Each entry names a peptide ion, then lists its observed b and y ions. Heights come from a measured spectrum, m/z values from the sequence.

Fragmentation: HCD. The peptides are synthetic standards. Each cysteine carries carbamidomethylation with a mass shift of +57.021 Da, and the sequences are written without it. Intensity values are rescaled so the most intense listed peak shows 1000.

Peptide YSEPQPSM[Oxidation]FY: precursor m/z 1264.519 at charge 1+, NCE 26
-----
380.145/10 (b3)
476.185/30 (y3)
477.198/10 (b4)
563.217/10 (y4)
605.257/60 (b5)
660.270/1000 (y5)
702.309/10 (b6)
788.328/20 (y6)
789.341/30 (b7)
885.381/780 (y7)
936.377/80 (b8)
1014.424/60 (y8)
1083.445/90 (b9)
-----

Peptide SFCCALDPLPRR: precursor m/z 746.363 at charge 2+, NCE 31
-----
175.119/140 (y1)
235.108/30 (b2)
395.138/60 (b3)
428.273/40 (y3)
549.298/20 (y9++)
555.169/40 (b4)
626.206/90 (b5)
629.313/30 (y10++)
638.410/1000 (y5)
702.847/10 (y11++)
739.290/50 (b6)
753.437/20 (y6)
854.317/170 (b7)
937.558/20 (y8)
1317.608/20 (b11)
-----

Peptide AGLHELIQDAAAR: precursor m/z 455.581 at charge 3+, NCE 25
-----
129.066/20 (b2)
175.119/90 (y1)
194.619/30 (y4++)
242.150/20 (b3)
246.156/140 (y2)
311.171/30 (b6++)
316.162/90 (y6++)
317.193/330 (y3)
367.713/70 (b7++)
379.209/40 (b4)
388.230/450 (y4)
431.743/80 (b8++)
489.256/120 (b9++)
503.257/1000 (y5)
508.251/130 (b5)
621.336/720 (b6)
631.316/500 (y6)
647.349/40 (y12++)
734.420/460 (b7)
862.478/30 (b8)
977.505/30 (b9)
-----

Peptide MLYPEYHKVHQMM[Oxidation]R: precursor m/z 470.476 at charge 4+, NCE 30
-----
175.119/90 (y1)
227.101/130 (y3++)
245.132/120 (b2)
273.132/10 (y6+++)
359.660/80 (y5++)
361.516/30 (y8+++)
409.194/30 (y6++)
415.871/50 (y9+++)
458.885/40 (y10+++)
473.241/60 (y7++)
491.236/1000 (y11+++)
541.771/160 (y8++)
545.590/200 (y12+++)
581.253/70 (y4)
583.285/20 (y13+++)
623.303/270 (y9++)
649.821/20 (b10++)
687.824/200 (y10++)
718.312/100 (y5)
736.350/550 (y11++)
817.381/80 (y6)
817.882/20 (y12++)
945.476/50 (y7)
-----

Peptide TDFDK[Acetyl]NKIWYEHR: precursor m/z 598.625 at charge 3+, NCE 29
-----
175.119/110 (y1)
217.082/260 (b2)
302.646/40 (y4++)
312.178/110 (y2)
395.685/170 (y5++)
441.220/170 (y3)
446.214/210 (b7++)
595.796/110 (b9++)
604.284/560 (y4)
658.349/120 (y9++)
715.862/260 (y10++)
789.397/600 (y11++)
790.363/1000 (y5)
846.910/170 (y12++)
891.421/210 (b7)
903.447/160 (y6)
1004.505/130 (b8)
-----

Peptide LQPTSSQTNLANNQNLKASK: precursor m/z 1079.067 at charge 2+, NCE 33
-----
147.113/30 (y1)
234.145/50 (y2)
242.150/270 (b2)
305.182/200 (y3)
433.277/130 (y4)
546.361/60 (y5)
660.404/80 (y6)
742.373/40 (b7)
788.462/50 (y7)
815.929/30 (y15++)
859.445/70 (y16++)
902.505/70 (y8)
909.969/50 (y17++)
958.495/1000 (y18++)
1016.548/170 (y9)
1070.548/120 (b10)
1087.585/240 (y10)
1200.670/80 (y11)
1314.712/90 (y12)
1415.760/110 (y13)
1630.851/30 (y15)
1915.983/20 (y18)
-----

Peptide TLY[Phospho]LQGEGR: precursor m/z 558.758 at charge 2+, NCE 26
-----
175.119/20 (y1)
215.139/310 (b2)
232.140/100 (y2)
361.183/30 (y3)
418.204/350 (y4)
451.692/10 (y7++)
458.169/330 (b3)
508.234/160 (y8++)
546.263/250 (y5)
571.253/110 (b4)
659.347/350 (y6)
699.311/60 (b5)
756.333/10 (b6)
885.375/50 (b7)
902.377/1000 (y7)
1015.461/30 (y8)
-----

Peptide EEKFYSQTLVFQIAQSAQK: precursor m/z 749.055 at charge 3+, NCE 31
-----
147.113/130 (y1)
259.092/30 (b2)
275.171/120 (y2)
346.208/130 (y3)
387.187/30 (b3)
433.241/380 (y4)
437.243/20 (y8++)
507.232/100 (b8++)
510.777/40 (y9++)
534.256/70 (b4)
561.299/260 (y5)
563.774/50 (b9++)
613.309/50 (b10++)
632.336/1000 (y6)
686.843/10 (b11++)
697.319/80 (b5)
745.420/700 (y7)
784.351/10 (b6)
856.454/220 (y15++)
873.479/360 (y8)
912.410/60 (b7)
1013.457/170 (b8)
1020.547/590 (y9)
1119.616/210 (y10)
1126.542/140 (b9)
1225.610/90 (b10)
1232.700/20 (y11)
1372.678/10 (b11)
-----

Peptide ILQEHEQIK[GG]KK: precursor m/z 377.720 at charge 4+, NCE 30
-----
147.113/140 (y1)
227.175/200 (b2)
275.208/180 (y2)
315.719/30 (y4++)
427.902/50 (y9+++)
444.269/80 (y6++)
465.597/440 (y10+++)
512.799/780 (y7++)
517.346/380 (y3)
577.320/1000 (y8++)
630.430/200 (y4)
641.349/990 (y9++)
758.488/130 (y5)
878.437/170 (b7)
887.531/260 (y6)
1024.590/50 (y7)
-----

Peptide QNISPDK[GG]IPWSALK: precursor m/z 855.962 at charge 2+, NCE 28
-----
147.113/80 (y1)
243.109/300 (b2)
260.197/70 (y2)
331.234/50 (y3)
356.193/180 (b3)
418.266/110 (y4)
443.225/90 (b4)
604.345/40 (y5)
634.854/440 (y10++)
678.370/210 (y11++)
701.398/1000 (y6)
782.910/30 (b13++)
814.482/150 (y7)
897.442/30 (b7)
1010.527/70 (b8)
1056.620/90 (y8)
1171.647/30 (y9)
1268.700/640 (y10)
1355.732/330 (y11)
1468.816/80 (y12)
-----

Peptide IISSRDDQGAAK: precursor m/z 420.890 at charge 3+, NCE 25
-----
147.113/20 (y1)
218.150/20 (y2)
227.175/50 (b2)
474.267/20 (y5)
517.747/1000 (y10++)
574.289/370 (y11++)
-----

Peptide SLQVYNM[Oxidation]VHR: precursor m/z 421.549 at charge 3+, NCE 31
-----
156.593/25 (y2++)
175.119/975 (y1)
201.123/741 (b2)
279.644/74 (y4++)
312.178/963 (y2)
329.182/185 (b3)
336.666/383 (y5++)
411.246/654 (y3)
418.198/938 (y6++)
428.250/25 (b4)
467.732/333 (y7++)
531.761/37 (y8++)
558.282/370 (y4)
672.325/864 (y5)
835.388/1000 (y6)
934.456/99 (y7)
-----

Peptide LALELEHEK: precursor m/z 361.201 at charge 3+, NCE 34
-----
147.113/390 (y1)
185.128/780 (b2)
207.111/20 (y3++)
276.155/290 (y2)
298.213/10 (b3)
328.174/20 (y5++)
413.214/1000 (y3)
449.237/70 (y7++)
542.257/370 (y4)
655.341/750 (y5)
784.384/730 (y6)
897.468/30 (y7)
-----

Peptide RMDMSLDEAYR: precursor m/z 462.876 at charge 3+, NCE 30
-----
175.119/610 (y1)
311.128/20 (b5++)
338.182/190 (y2)
403.176/420 (b3)
409.219/440 (y3)
534.216/270 (b4)
538.262/510 (y4)
621.248/800 (b5)
653.289/1000 (y5)
734.332/120 (b6)
766.373/110 (y6)
849.359/110 (b7)
853.405/60 (y7)
-----